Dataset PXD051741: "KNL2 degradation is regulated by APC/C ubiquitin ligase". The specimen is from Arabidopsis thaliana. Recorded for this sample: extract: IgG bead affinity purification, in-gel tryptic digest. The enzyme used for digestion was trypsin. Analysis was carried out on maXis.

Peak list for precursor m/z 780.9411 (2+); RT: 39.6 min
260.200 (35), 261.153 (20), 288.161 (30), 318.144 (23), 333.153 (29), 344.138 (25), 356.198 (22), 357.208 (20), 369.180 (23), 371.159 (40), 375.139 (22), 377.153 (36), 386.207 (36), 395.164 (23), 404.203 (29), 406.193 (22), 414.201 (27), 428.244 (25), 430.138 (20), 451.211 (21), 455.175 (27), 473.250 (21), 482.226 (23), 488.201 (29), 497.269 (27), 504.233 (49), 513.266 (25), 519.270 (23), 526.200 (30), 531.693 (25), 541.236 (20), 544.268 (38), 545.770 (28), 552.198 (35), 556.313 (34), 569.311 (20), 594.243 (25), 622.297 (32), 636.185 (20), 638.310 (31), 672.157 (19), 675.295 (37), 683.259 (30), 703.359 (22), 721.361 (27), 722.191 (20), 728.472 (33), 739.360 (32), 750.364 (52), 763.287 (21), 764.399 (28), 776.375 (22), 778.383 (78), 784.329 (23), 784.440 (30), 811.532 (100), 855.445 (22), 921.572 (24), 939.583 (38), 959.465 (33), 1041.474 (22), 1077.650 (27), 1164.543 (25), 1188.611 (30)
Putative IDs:
- AVENAHQPIEVILK - 90%
Theoretical neutral mass: 1559.8671 Da
Bonds covered: 5 of 13
Stretches of unproven order: A1-N4, A5-H6, P8-V11, L13-K14
Explained peaks:
y2: 260.200
y7: 811.532
y8: 939.583
b4: 414.201
b6: 622.297
b7: 750.364
b11: 1188.611
y8-H2O: 921.572
a4: 386.207